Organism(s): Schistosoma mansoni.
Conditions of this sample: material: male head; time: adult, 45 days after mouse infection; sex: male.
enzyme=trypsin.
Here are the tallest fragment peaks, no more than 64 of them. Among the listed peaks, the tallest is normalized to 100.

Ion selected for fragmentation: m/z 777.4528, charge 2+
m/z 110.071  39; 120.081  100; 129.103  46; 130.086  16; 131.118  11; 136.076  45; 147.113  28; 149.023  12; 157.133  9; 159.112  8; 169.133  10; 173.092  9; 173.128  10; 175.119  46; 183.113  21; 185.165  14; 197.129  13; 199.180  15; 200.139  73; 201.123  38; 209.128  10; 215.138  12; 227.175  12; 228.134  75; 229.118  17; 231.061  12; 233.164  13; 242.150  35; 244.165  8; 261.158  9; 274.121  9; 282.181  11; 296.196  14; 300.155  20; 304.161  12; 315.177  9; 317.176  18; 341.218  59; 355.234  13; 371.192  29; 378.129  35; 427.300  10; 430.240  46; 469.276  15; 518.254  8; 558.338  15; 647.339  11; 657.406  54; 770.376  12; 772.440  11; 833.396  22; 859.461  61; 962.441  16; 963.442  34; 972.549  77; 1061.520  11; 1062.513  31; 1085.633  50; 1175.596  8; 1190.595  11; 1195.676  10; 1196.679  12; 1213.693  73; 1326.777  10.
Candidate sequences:
1. NLIQIISDVKPTGR: 0.99
Error: -1.7 ppm
Share of listed intensity explained: 52%
Cleavages seen: 10 of 13
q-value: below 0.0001
Protein match: Beta-hexosaminidase (G4VHP9)
Protein's organism: Schistosoma mansoni
Neutral mass: 1552.891 Da
Order taken from the database: N1-L2, P11-G13
Labelled peaks: 175.119 -> y1+, 430.240 -> y4+, 558.338 -> y5+, 657.406 -> y6+, 772.440 -> y7+, 859.461 -> y8+, 972.549 -> y9+, 1085.633 -> y10+, 1213.693 -> y11+, 1326.777 -> y12+, 228.134 -> b2+, 341.218 -> b3+, 469.276 -> b4+, 315.177 -> y3-H2O+, 1195.676 -> y11-H2O+, 1196.679 -> y11-NH3+, 200.139 -> a2+, 173.128 -> internal-IS-CO, 183.113 -> internal-IS-H2O, 199.180 -> internal-LI-CO, 201.123 -> internal-IS, 227.175 -> internal-LI, 242.150 -> internal-IQ, 355.234 -> internal-LIQ
Apparently also in the isolation window: DDFLVEGETLEER (2+), giving 231.061 -> b2+, 304.161 -> y2+, 378.129 -> b3+, 647.339 -> y5+, 833.396 -> y7+, 962.441 -> y8+, 1061.520 -> y9+